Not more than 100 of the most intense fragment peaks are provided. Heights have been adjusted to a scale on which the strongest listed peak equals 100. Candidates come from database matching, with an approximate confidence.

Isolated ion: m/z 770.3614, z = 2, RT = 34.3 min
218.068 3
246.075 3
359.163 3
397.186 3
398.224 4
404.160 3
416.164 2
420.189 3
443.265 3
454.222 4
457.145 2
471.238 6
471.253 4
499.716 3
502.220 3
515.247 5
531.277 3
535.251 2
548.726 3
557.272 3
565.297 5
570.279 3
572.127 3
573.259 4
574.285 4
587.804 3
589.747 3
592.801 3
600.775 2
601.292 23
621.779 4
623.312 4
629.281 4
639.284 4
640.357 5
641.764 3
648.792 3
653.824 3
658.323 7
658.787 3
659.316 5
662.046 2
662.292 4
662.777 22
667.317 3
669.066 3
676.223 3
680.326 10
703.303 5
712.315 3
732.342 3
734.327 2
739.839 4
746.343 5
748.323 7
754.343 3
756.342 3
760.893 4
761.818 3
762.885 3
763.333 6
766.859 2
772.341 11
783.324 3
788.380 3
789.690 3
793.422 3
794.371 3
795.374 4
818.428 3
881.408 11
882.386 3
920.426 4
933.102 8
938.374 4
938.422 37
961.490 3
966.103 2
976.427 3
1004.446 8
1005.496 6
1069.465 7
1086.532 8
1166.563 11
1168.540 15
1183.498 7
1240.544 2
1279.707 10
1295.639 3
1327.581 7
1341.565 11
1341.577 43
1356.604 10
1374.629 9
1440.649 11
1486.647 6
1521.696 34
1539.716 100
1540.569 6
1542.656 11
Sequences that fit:
#1 VVTGNMGSNDKVGDF	99%
PTMs: none
Elemental formula: C64H102N18O24S
Calculated mass: 1538.7035 Da
Observed mass: 1538.708 Da
Peaks accounted for: 404.16 is internal-TGNM; 454.22 is b5-NH3; 471.25 is b5; 565.30 is y5; 592.80 is b12-H2O^2; 659.32 is b7; 662.29 is y13-H2O^2; 662.78 is y13-NH3^2; 680.33 is y6; 712.32 is y14-NH3^2; 746.34 is b8; 794.37 is y7; 881.41 is y8; 920.43 is y9-H2O; 938.42 is y9; 1069.47 is y10; 1183.50 is y11; 1240.54 is y12; 1341.58 is y13; 1356.60 is b14-H2O; 1374.63 is b14; 1440.65 is y14; 1539.72 is prec

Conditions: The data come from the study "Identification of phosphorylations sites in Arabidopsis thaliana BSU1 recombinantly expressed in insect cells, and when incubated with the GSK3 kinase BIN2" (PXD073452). Origin (species): Arabidopsis thaliana. The peptides come from proteins digested with chymotrypsin.